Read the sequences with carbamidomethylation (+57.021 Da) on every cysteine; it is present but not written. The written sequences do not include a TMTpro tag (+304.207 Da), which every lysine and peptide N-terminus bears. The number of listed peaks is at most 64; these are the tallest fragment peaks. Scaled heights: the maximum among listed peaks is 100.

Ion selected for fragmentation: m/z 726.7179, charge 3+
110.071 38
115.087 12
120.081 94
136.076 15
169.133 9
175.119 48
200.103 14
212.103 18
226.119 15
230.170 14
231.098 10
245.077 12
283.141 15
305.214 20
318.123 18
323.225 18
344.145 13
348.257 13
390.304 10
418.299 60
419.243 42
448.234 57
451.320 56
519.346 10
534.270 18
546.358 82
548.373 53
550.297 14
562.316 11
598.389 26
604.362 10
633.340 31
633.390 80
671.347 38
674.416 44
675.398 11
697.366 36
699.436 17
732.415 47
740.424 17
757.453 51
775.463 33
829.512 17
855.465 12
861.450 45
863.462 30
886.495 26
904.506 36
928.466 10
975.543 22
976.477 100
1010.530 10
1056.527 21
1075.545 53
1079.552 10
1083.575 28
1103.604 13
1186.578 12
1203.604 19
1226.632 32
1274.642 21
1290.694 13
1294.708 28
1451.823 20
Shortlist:
1. LQQTQ(deam)AQVDEVVDIMR | 99%
Molecular formula: C86[13C]7H157N23[15N]2O32S; Theoretical neutral mass: 2177.1323 Da; Precursor mass error: -0.2 ppm; Share of listed intensity explained: 48%; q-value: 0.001; From protein: Vesicle-associated membrane protein 2 (Vamp2, P63045); Residues: 32-47
Marked peaks:
- 175.12: y1
- 200.10: int. AQ
- 231.10: int. TQ(deam)
- 245.08: int. DE
- 305.21: intact tag
- 344.15: int. VDE
- 390.30: a1
- 418.30: b1
- 419.24: y3
- 534.27: y4
- 546.36: b2
- 633.34: y5
- 674.42: b3
- 732.42: y6
- 757.45: b4-H2O
- 775.46: b4
- 861.45: y7
- 886.50: b5-H2O
- 904.51: b5
- 975.54: b6
- 976.48: y8
- 1075.55: y9
- 1103.60: b7
- 1186.58: y10-NH3
- 1203.60: y10
- 1274.64: y11

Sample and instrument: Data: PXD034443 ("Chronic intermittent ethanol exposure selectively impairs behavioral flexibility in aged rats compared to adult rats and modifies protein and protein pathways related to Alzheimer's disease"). In terms of species, the sample is from Rattus norvegicus. Conditions of this sample: material: hippocampus; time: young adult (8 weeks old at start); tmt mix: ethanol gavage and water gavage rats; fraction: 15. The proteins were cleaved with trypsin. Which instrument? Q Exactive HF.